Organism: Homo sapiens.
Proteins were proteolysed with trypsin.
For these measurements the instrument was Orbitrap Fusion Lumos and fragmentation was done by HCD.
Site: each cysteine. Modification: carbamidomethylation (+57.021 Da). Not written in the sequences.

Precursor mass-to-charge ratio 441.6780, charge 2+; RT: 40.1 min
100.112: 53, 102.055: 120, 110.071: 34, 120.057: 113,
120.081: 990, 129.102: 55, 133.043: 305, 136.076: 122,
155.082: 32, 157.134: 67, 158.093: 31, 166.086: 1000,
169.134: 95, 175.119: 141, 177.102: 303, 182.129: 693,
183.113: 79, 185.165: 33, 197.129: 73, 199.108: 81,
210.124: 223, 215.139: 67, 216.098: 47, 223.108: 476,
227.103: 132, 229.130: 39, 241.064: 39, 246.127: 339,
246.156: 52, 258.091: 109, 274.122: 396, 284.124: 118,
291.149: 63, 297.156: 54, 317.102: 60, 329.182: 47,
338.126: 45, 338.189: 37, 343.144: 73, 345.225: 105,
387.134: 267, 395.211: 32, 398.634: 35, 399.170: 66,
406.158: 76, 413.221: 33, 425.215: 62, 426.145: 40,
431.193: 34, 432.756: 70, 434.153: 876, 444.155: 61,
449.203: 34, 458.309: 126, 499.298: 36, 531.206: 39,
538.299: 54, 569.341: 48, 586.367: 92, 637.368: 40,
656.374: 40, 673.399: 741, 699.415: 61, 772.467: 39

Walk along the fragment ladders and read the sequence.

The precursor ion (m/z 441.6780, charge 2+) has a neutral mass of 881.341 Da.

Beginning at water plus a proton (19.018), read the y ions from the C-terminus:
y1 166.086: +147.068 = F
y2 223.108: +57.022 = G
y4 449.203: +226.095 = a gap consistent with E + P
Gap between the last y ion and the whole peptide (MH+): 433.15 = an unread stretch

b series, reading in from the N-terminus, initial value a proton (1.007):
b2 274.122: +273.115 = a gap consistent with C(+57.02) + L/I, or S + W
b3 434.153: +160.031 = C(+57.02)
b4 531.206: +97.053 = P
End of the b ladder to MH+ - H2O: 333.13 = a gap consistent with F + W, or M(+15.99) + W

Across the two ladders, b 531.206 to the complement of y 223.108: 129.04 = E

Result: (273.115 Da)CPEGF, incomplete where a mass is shown.

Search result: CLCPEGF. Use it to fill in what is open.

Gap 273.115 -> C[+57.0215]L (273.115)
Peptide mass: 881.341 Da (calculated).

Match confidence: 90%
Ions assigned: 102.06 = E immonium, 120.08 = F immonium, 133.04 = a1, 166.09 = y1, 199.11 = int PE-CO, 223.11 = y2, 227.10 = int PE, 246.13 = a2, 258.09 = int CP, 274.12 = b2, 284.12 = int PEG, 387.13 = int CPE, 406.16 = a3, 431.19 = y4-H2O, 434.15 = b3, 444.16 = int CPEG, 449.20 = y4, 531.21 = b4